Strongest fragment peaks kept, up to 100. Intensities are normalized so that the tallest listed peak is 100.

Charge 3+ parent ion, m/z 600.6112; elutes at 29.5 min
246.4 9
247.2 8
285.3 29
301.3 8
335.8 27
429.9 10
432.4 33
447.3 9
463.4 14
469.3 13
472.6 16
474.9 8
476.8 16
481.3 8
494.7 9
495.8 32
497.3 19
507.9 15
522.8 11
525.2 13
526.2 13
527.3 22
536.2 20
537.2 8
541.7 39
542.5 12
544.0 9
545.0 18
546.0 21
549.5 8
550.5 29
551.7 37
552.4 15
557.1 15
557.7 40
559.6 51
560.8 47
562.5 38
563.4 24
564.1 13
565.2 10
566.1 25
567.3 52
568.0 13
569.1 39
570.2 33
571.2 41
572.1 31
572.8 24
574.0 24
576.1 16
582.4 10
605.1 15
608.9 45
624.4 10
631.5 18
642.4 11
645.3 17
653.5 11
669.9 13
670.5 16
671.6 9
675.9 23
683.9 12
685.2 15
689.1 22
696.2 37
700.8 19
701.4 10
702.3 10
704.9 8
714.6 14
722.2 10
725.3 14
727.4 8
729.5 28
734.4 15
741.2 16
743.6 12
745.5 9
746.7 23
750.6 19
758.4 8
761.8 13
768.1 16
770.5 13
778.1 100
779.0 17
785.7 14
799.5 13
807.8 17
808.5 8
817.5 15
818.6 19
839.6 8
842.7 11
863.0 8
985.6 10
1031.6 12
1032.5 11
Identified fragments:
432.4 → y4
569.1 → y5 +H
495.8 → y13+++
817.5 → b7
778.1 → b14++
Candidate peptides:
* SVEDRDDVDVTHADAR | 90%
Elemental formula: C71H114N24O31
Precursor mass error: +2.0 ppm
Intensity explained: 12%
Bond coverage: 5 of 15

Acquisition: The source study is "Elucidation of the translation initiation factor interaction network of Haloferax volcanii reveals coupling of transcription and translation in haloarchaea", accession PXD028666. Biological source: Haloferax volcanii. The study maps the protein-protein interaction network of archaeal translation initiation factors and RNA polymerase subunits in Haloferax volcanii. N-terminally His6-tagged baits were overproduced in deletion or wild-type strains, affinity isolated under high salt, and co-isolated proteins identified by LC-MS/MS, with DHFR-overproducing and empty-vector strains as negative controls, in three biological replicates. Sample details: material: cytoplasmic extract, nickel affinity eluate; extract: His6-tag co-affinity isolation, tryptic digest. Digestion: trypsin. Instrument used: LTQ Orbitrap Velos. Fragmentation used: CID. Fragment masses are of low resolution, good to about 0.5 m/z.